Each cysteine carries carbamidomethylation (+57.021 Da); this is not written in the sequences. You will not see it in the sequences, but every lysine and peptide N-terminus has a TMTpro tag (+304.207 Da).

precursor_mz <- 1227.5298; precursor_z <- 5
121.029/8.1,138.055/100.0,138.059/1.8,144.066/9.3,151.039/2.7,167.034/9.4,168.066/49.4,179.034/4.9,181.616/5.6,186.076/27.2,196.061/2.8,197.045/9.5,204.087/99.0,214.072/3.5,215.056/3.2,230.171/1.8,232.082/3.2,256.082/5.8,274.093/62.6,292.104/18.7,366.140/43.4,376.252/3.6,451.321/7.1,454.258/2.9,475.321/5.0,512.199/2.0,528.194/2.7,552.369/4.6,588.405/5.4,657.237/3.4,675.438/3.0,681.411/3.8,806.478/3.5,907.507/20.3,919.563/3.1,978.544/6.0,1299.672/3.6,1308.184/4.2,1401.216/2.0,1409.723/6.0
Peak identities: {"oxonium HexNAc fragment": 138.055, "oxonium HexNAc fragment": 144.066, "oxonium HexNAc-2H2O": 168.066, "oxonium HexNAc-H2O": 186.076, "oxonium HexNAc": 204.087, "oxonium NeuAc-H2O": 274.093, "oxonium NeuAc": 292.104, "oxonium HexHexNAc": 366.140, "b1": 376.252, "y1": 451.321, "y5²⁺": 454.258, "b2": 475.321, "oxonium HexHexNAcFuc": 512.199, "oxonium Hex2HexNAc": 528.194, "y2": 552.369, "b3": 588.405, "oxonium HexHexNAcNeuAc": 657.237, "b4": 675.438, "y3": 681.411, "b5": 806.478, "y5": 907.507, "b6": 919.563, "y6": 978.544, "Y0²⁺": 1308.184, "Y1²⁺": 1409.723}
Sequence: AVISMLNETMNEAPEETK carrying about 3518 Da of N-glycan of unsettled composition (confidence 0.90)

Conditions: This sample is of Mus musculus origin. Substantia nigra lysed in urea/SDS EPPS buffer, reduced, alkylated, SP3 cleanup, Lys-C/trypsin digestion, TMTpro labelling and pooling; Fe-NTA phosphopeptide enrichment, flow-through for total proteome with basic reversed-phase fractionation; Orbitrap Fusion Lumos/Eclipse LC-MS/MS. Digestion: trypsin. MS2 fragmentation method: HCD.